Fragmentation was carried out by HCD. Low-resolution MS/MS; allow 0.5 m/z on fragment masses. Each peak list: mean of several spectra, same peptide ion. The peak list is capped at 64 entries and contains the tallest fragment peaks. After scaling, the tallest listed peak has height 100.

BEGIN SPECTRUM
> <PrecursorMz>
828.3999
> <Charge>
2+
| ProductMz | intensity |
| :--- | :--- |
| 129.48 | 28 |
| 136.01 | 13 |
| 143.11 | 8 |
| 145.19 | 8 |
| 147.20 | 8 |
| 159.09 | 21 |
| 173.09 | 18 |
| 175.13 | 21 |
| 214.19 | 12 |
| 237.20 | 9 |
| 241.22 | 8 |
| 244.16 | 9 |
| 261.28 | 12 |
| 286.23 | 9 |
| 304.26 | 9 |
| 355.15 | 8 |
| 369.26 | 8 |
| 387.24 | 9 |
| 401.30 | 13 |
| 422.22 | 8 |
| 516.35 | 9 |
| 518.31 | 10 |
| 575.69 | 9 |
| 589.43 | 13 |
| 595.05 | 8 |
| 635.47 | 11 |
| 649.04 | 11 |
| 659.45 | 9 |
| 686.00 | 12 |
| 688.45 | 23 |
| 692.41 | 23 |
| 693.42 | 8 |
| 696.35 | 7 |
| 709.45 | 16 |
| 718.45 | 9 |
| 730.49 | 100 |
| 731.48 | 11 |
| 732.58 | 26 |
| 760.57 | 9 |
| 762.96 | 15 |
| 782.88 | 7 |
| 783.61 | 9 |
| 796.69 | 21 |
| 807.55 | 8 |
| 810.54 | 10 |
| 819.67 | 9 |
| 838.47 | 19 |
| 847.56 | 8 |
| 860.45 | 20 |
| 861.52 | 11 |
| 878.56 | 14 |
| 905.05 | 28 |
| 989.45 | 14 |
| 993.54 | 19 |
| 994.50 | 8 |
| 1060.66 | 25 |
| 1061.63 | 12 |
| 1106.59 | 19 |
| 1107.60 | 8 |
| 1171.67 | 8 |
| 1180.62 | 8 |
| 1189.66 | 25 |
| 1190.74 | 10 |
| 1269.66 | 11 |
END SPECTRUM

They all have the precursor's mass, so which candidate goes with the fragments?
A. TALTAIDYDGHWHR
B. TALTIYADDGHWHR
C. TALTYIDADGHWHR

Which one? C, TALTYIDADGHWHR. How many b and y ions match? 9 for A, 10 for B and 12 for C.

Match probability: 0.99
Marked peaks: 136.01 Imm-Y, 145.19 a2, 159.09 Imm-W, 173.09 b2, 175.13 y1, 286.23 b3, 369.26 b4-18, 387.24 b4, 635.47 y4 or a6, 686.00 y11^2, 692.41 y5, 693.42 y5 iso1, 807.55 y6, 819.67 precursor-18^2, 860.45 y7-18, 861.52 y7-18 iso1, 878.56 y7, 993.54 y8, 994.50 y8 iso1, 1106.59 y9, 1107.60 y9 iso1, 1269.66 y10